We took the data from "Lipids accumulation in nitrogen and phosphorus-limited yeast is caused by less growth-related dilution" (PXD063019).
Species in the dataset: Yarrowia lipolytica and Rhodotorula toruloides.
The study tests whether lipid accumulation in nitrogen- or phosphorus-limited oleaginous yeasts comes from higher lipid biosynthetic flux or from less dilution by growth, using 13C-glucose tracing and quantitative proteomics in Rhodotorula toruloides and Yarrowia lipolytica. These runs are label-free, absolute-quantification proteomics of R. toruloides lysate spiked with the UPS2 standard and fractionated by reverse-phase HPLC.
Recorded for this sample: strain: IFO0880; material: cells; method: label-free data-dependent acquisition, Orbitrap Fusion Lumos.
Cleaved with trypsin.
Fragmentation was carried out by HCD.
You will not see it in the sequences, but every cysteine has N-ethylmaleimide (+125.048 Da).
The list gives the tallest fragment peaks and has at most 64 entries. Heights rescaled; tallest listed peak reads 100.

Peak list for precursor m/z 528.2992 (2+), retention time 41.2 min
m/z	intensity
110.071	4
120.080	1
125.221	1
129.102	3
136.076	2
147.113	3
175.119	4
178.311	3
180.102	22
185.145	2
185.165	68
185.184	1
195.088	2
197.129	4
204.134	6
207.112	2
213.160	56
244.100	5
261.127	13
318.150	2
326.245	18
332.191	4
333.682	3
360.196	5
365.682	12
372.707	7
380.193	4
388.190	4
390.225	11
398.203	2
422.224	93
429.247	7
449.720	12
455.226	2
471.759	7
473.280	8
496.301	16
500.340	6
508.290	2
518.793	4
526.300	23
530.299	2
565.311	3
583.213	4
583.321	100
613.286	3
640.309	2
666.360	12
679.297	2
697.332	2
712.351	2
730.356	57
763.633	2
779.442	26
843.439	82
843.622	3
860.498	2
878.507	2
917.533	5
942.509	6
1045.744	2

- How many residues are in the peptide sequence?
  Peptide length = 11 residues.

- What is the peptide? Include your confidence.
  LVLM[+15.9949]GPPGAGK (0.99)

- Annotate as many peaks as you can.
  m/z 147.113: y1
m/z 204.134: y2
m/z 332.191: y4
m/z 429.247: y5
m/z 526.300: y6
m/z 583.321: y7
m/z 730.356: y8
m/z 365.682: y8++
m/z 843.439: y9
m/z 422.224: y9++
m/z 942.509: y10
m/z 471.759: y10++
m/z 213.160: b2
m/z 326.245: b3
m/z 473.280: b4
m/z 530.299: b5
m/z 129.102: y1-H2O
m/z 666.360: y8-CH4SO
m/z 333.682: y8-CH4SO++
m/z 779.442: y9-CH4SO
m/z 390.225: y9-CH4SO++
m/z 878.507: y10-CH4SO
m/z 185.165: a2
m/z 496.301: precursor-CH4SO++
m/z 261.127: internal LM[+15.9949]
m/z 318.150: internal LM[+15.9949]G
m/z 360.196: internal VLM[+15.9949]
m/z 380.193: internal PPGAG

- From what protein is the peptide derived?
  Adenylate kinase (FGENESH: predicted gene_7.363, A0A0K3CHK1, Rhodotorula toruloides), residues 675 to 685 (shared; other genes: 1).